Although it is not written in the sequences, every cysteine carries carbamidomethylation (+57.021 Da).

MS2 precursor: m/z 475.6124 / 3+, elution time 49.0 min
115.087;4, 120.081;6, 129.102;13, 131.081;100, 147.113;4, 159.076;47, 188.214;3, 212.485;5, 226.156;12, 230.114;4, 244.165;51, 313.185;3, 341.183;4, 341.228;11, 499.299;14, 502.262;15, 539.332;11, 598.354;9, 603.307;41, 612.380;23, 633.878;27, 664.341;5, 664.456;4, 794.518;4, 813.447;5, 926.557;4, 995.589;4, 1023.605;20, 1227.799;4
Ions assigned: 147.113 is y1 +K; 244.165 is y2 +P; 502.262 is y5 +GSN; 603.307 is y6 +T; 813.447 is y8 +PI; 598.354 is y11^2+ +IRI; 633.878 is y12^2+ +A; 159.076 is b2 +SA; 230.114 is b3 +A; 499.299 is b5 +IR; 612.380 is b6 +I; 129.102 is y1-H2O; 226.156 is y2-H2O; 341.183 is y3-NH3; 131.081 is a2; 341.228 is int(AIR)
Candidate peptides:
1. SAAIRIPITGSNPK [very high, 99%]
PTMs: none | Molecular formula: C62H109N19O19 | Calculated monoisotopic mass: 1423.8147 Da | Precursor mass error: +0.5 ppm | Share of listed intensity explained: 83% | Cleavages seen: 8 of 13 | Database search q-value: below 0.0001 | Order taken from the database: S1-A2, I4-R5, P7-I8, G10-N12

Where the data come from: Sample from Microbacterium sp. Sample conditions: strain: Viu2A. Digestion enzyme: trypsin. The instrument was Q Exactive HF.